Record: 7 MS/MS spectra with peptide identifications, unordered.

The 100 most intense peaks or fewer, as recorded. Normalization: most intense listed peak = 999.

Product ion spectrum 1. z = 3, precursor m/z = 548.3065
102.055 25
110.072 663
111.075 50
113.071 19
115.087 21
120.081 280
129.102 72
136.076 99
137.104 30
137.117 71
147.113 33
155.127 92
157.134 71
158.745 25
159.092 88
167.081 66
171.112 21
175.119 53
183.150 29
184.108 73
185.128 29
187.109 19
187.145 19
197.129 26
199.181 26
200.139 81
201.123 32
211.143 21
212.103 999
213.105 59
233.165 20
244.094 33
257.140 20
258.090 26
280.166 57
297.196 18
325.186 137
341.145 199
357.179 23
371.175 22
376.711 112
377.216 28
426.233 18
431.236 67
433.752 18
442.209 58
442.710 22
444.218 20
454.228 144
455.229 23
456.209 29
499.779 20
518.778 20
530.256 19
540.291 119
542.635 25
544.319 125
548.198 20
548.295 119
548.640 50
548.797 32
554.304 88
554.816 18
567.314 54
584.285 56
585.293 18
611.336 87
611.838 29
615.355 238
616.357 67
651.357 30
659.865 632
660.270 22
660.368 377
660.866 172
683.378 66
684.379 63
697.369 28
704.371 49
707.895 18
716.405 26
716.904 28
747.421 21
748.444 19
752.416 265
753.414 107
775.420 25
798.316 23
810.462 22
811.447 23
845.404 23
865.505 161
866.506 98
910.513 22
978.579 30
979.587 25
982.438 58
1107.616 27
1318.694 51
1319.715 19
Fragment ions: 102.055 imm. E | 110.072 imm. H | 111.075 imm. H isotope | 157.134 AL-CO internal | 175.119 y1 | 183.150 IP-CO internal | 184.108 a2 | 185.128 AL internal | 211.143 IP internal | 212.103 b2 | 213.105 b2 isotope | 244.094 NE internal | 297.196 a3 | 325.186 b3 | 341.145 PNE internal | 357.179 NEI internal | 376.711 y7 2+ | 377.216 y7 2+ isotope | 431.236 y4 | 454.228 IPNE internal | 455.229 IPNE internal isotope | 542.635 prec-NH3 3+ | 544.319 y5 | 567.314 PNEII internal | 611.336 y11 2+ | 611.838 y11 2+ isotope | 615.355 y6 | 616.357 y6 isotope | 651.357 y12-NH3 2+ | 659.865 y12 2+ | 660.368 y12 2+ isotope | 660.866 y12 2+ 2nd isotope | 704.371 PNEIIH internal | 707.895 y13-NH3 2+ | 716.405 y13 2+ | 716.904 y13 2+ isotope | 752.416 y7 | 753.414 y7 isotope | 865.505 y8 | 866.506 y8 isotope | 978.579 y9 | 979.587 y9 isotope | 1107.616 y10
Peptide call: PNIPNEIIHALQAGR (confidence 99%)

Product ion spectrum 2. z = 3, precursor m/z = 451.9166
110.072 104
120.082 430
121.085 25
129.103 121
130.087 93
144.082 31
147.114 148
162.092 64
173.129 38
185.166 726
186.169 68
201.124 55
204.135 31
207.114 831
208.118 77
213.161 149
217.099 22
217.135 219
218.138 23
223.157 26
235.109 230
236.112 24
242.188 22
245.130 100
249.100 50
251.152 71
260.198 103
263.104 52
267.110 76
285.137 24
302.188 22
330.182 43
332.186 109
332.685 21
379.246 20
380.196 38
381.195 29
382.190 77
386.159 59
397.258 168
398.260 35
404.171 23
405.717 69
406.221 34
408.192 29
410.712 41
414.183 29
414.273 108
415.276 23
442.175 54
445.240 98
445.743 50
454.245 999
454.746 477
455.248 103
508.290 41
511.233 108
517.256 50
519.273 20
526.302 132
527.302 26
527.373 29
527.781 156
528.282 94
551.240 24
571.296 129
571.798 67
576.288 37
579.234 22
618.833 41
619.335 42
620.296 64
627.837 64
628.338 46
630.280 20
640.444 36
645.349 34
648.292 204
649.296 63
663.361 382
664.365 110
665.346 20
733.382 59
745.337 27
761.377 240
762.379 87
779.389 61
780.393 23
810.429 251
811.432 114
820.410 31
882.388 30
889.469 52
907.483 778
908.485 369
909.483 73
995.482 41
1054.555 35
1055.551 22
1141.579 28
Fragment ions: 110.072 imm. H | 120.082 imm. F | 121.085 imm. F isotope | 129.103 y1-H2O | 130.087 y1-NH3 | 147.114 y1 | 173.129 LS-CO internal | 185.166 a2 | 186.169 a2 isotope | 201.124 LS internal | 207.114 SF-CO internal | 208.118 SF-CO internal isotope | 213.161 b2 | 217.099 SF-H2O internal | 217.135 FP-CO internal | 218.138 FP-CO internal isotope | 223.157 HL-CO internal | 235.109 SF internal | 236.112 SF internal isotope | 242.188 y2-H2O | 245.130 FP internal | 249.100 HE-H2O internal | 251.152 HL internal | 260.198 y2 | 267.110 HE internal | 285.137 FH internal | 332.186 y5 2+ | 332.685 y5 2+ isotope | 379.246 y3-H2O | 380.196 EHL internal | 382.190 PFH internal | 386.159 HEH-H2O internal | 397.258 y3 | 398.260 y3 isotope | 404.171 HEH internal | 405.717 y6 2+ | 406.221 y6 2+ isotope | 445.240 y7-H2O 2+ | 445.743 y7-H2O 2+ isotope | 454.245 y7 2+ | 454.746 y7 2+ isotope | 455.248 y7 2+ 2nd isotope | 508.290 y4-H2O | 511.233 PFHE internal | 517.256 HEHL internal | 526.302 y4 | 527.302 y4 isotope | 527.781 y8 2+ | 528.282 y8 2+ isotope | 551.240 FHEH internal | 571.296 y9 2+ | 571.798 y9 2+ isotope | 618.833 y10-H2O 2+ | 619.335 y10-H2O 2+ isotope | 627.837 y10 2+ | 628.338 y10 2+ isotope | 645.349 y5-H2O | 648.292 PFHEH internal | 649.296 PFHEH internal isotope | 663.361 y5 | 664.365 y5 isotope | 761.377 PFHEHL internal | 762.379 PFHEHL internal isotope | 810.429 y6 | 811.432 y6 isotope | 889.469 y7-H2O | 907.483 y7 | 908.485 y7 isotope | 909.483 y7 2nd isotope | 1054.555 y8 | 1055.551 y8 isotope | 1141.579 y9
Peptide call: VLSFPFHEHLK (confidence 99%)

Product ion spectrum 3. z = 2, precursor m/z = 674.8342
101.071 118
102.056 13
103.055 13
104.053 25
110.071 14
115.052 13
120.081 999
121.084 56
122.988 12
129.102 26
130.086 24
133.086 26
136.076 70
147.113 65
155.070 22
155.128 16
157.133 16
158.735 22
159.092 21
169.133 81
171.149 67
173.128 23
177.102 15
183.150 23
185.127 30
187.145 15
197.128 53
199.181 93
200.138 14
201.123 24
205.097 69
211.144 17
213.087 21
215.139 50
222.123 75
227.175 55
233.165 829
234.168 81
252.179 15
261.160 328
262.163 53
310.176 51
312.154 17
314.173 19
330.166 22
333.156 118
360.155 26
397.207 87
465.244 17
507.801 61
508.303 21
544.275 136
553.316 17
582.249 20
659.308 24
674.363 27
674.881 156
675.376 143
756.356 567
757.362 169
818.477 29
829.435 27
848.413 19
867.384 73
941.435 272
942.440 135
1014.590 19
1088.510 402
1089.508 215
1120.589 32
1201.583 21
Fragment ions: 101.071 imm. Q | 120.081 imm. F | 121.084 imm. F isotope | 129.102 y1-H2O | 130.086 y1-NH3 | 136.076 imm. Y | 147.113 y1 | 177.102 FG-CO internal | 205.097 FG internal | 213.087 PD internal | 233.165 a2 | 234.168 a2 isotope | 261.160 b2 | 262.163 b2 isotope | 310.176 y2 | 333.156 FGQ internal | 360.155 PDF internal | 397.207 y3 | 465.244 b4 | 544.275 y4 | 659.308 y5 | 756.356 y6 | 757.362 y6 isotope | 867.384 y7-NH3 | 941.435 y8 | 942.440 y8 isotope | 1088.510 y9 | 1089.508 y9 isotope | 1201.583 y10
Peptide call: FLFGQPDFSYK (confidence 99%)

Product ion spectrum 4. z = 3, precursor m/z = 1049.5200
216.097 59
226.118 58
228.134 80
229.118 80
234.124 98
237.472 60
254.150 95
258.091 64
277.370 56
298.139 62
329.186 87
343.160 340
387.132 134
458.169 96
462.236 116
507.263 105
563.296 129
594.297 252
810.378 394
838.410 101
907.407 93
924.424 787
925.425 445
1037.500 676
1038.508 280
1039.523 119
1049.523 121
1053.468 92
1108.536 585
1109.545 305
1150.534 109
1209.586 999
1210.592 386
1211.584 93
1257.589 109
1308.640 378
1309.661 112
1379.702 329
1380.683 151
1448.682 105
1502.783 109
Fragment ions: 216.097 TN internal | 228.134 NL internal | 229.118 b2 | 343.160 b3 | 507.263 y4 | 563.296 PTNLH internal | 594.297 y5 | 810.378 y7 | 924.424 y8 | 925.425 y8 isotope | 1037.500 y9 | 1038.508 y9 isotope | 1108.536 y10 | 1109.545 y10 isotope | 1209.586 y11 | 1210.592 y11 isotope | 1308.640 y12 | 1379.702 y13
Peptide call: LDNFPTNLHPMSQLSAAVTALNSESNFAR picked at isotope +1 (confidence 85%)

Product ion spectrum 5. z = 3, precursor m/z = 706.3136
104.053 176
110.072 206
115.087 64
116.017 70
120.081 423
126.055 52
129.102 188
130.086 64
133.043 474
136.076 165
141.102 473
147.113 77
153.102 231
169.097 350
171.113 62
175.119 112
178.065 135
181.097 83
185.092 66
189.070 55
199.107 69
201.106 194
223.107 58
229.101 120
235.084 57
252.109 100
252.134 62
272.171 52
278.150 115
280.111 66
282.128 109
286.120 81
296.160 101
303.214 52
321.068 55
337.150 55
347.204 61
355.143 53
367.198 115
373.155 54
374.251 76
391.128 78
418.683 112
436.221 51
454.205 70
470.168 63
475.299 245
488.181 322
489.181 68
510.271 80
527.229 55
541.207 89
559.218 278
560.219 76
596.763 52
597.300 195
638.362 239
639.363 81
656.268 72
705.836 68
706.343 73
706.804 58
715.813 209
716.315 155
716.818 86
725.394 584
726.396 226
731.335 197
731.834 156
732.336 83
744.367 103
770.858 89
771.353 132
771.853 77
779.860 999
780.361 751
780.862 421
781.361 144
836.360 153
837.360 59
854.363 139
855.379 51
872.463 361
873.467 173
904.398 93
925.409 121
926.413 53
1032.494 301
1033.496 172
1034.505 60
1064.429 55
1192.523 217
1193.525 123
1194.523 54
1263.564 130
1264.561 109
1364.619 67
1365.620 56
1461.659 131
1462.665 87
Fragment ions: 104.053 imm. M | 120.081 imm. F | 129.102 y1-H2O | 130.086 y1-NH3 | 133.043 imm. C(cam) | 136.076 imm. Y | 141.102 a2 | 147.113 y1 | 169.097 b2 | 171.113 PT-CO internal | 181.097 PT-H2O internal | 189.070 MG internal | 199.107 PT internal | 201.106 PM-CO internal | 229.101 PM internal | 278.150 PPT-H2O internal | 282.128 b3-H2O | 286.120 PMG internal | 296.160 PPT internal | 303.214 y2 | 321.068 C[Carbamidomethyl]C[Carbamidomethyl] internal | 367.198 PPTA internal | 373.155 PMGS internal | 374.251 y3 | 391.128 MGSD internal | 475.299 y4 | 488.181 PMGSD internal | 489.181 PMGSD internal isotope | 527.229 PPTAC[Carbamidomethyl] internal | 541.207 b6-H2O | 559.218 b6 | 560.219 b6 isotope | 596.763 y9 2+ | 638.362 y5 | 639.363 y5 isotope | 656.268 b7 | 725.394 y6 | 726.396 y6 isotope | 731.335 y12 2+ | 731.834 y12 2+ isotope | 732.336 y12 2+ 2nd isotope | 770.858 y13-H2O 2+ | 771.353 y13-NH3 2+ | 771.853 y13-NH3 2+ isotope | 779.860 y13 2+ | 780.361 y13 2+ isotope | 780.862 y13 2+ 2nd isotope | 781.361 y13 2+ 3rd isotope | 836.360 b9-H2O | 837.360 b9-H2O isotope | 872.463 y7 | 873.467 y7 isotope | 925.409 b10 | 926.413 b10 isotope | 1032.494 y8 | 1033.496 y8 isotope | 1034.505 y8 2nd isotope | 1192.523 y9 | 1193.525 y9 isotope | 1194.523 y9 2nd isotope | 1263.564 y10 | 1264.561 y10 isotope | 1364.619 y11 | 1365.620 y11 isotope | 1461.659 y12 | 1462.665 y12 isotope
Peptide call: APMGSDPPTAC[Carbamidomethyl]C[Carbamidomethyl]FSYTARK (confidence 99%)

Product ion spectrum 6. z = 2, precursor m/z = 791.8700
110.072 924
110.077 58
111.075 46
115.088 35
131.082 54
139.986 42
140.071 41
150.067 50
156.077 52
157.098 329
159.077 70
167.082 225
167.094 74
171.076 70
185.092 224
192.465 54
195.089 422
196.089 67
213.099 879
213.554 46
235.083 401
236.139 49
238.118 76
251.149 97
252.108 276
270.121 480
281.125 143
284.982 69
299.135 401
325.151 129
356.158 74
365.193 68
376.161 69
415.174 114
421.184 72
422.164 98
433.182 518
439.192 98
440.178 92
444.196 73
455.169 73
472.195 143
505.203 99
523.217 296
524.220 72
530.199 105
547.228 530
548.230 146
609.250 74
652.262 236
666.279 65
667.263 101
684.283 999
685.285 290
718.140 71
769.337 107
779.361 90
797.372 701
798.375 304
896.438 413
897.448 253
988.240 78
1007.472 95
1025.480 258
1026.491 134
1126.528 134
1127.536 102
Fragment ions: 110.072 imm. H | 111.075 imm. H isotope | 131.082 a2 | 157.098 PS-CO internal | 159.077 b2 | 167.082 PS-H2O internal | 185.092 PS internal | 195.089 y2-H2O | 213.099 y2 | 238.118 b3-H2O | 251.149 IH internal | 252.108 y3-H2O | 270.121 y3 | 281.125 PSN-H2O internal | 299.135 PSN internal | 325.151 b4-H2O | 356.158 GPSN internal | 365.193 IHN internal | 415.174 y4-H2O | 433.182 y4 | 439.192 b5-H2O | 440.178 b5-NH3 | 472.195 HNYG internal | 530.199 y5-NH3 | 547.228 y5 | 548.230 y5 isotope | 667.263 y6-NH3 | 684.283 y6 | 685.285 y6 isotope | 769.337 b8-NH3 | 797.372 y7 | 798.375 y7 isotope | 896.438 y8 | 897.448 y8 isotope | 1007.472 y9-H2O | 1025.480 y9 | 1026.491 y9 isotope | 1126.528 y10 | 1127.536 y10 isotope
Peptide call: TGPSNTEVIHNYGHG (confidence 99%)

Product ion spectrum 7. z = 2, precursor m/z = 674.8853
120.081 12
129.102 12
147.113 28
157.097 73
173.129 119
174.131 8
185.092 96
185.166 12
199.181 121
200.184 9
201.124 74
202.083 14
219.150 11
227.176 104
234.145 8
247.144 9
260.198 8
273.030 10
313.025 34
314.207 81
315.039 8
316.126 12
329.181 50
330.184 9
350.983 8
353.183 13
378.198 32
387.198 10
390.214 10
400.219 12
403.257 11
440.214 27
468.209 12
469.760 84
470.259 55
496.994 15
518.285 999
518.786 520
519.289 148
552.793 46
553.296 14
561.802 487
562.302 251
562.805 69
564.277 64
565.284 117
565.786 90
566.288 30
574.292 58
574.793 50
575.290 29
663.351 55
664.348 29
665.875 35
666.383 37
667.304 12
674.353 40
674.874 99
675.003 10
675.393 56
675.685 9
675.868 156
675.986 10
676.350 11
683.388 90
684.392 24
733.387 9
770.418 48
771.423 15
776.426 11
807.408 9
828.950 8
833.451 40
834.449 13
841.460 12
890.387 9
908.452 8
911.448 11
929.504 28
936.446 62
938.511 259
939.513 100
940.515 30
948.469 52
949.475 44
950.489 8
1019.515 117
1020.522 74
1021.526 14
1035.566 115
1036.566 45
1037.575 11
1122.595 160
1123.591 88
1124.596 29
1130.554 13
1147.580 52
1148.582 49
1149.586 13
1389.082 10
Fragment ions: 129.102 y1-H2O | 147.113 y1 | 157.097 VG internal | 173.129 IS-CO internal | 174.131 IS-CO internal isotope | 185.092 SP internal | 199.181 a2 | 200.184 a2 isotope | 201.124 IS internal | 227.176 b2 | 314.207 b3 | 353.183 SPPA internal | 390.214 y3 | 469.760 y9 2+ | 470.259 y9 2+ isotope | 518.285 y10 2+ | 518.786 y10 2+ isotope | 519.289 y10 2+ 2nd isotope | 552.793 y11-H2O 2+ | 553.296 y11-H2O 2+ isotope | 561.802 y11 2+ | 562.302 y11 2+ isotope | 562.805 y11 2+ 2nd isotope | 665.875 prec-H2O 2+ | 666.383 b7 | 683.388 y6 | 684.392 y6 isotope | 770.418 y7 | 771.423 y7 isotope | 841.460 y8 | 938.511 y9 | 939.513 y9 isotope | 940.515 y9 2nd isotope | 1035.566 y10 | 1036.566 y10 isotope | 1037.575 y10 2nd isotope | 1122.595 y11 | 1123.591 y11 isotope | 1124.596 y11 2nd isotope
Peptide call: LISPPASPPVGWK (confidence 99%)

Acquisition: The sample was sourced from Homo sapiens. These are HCD spectra.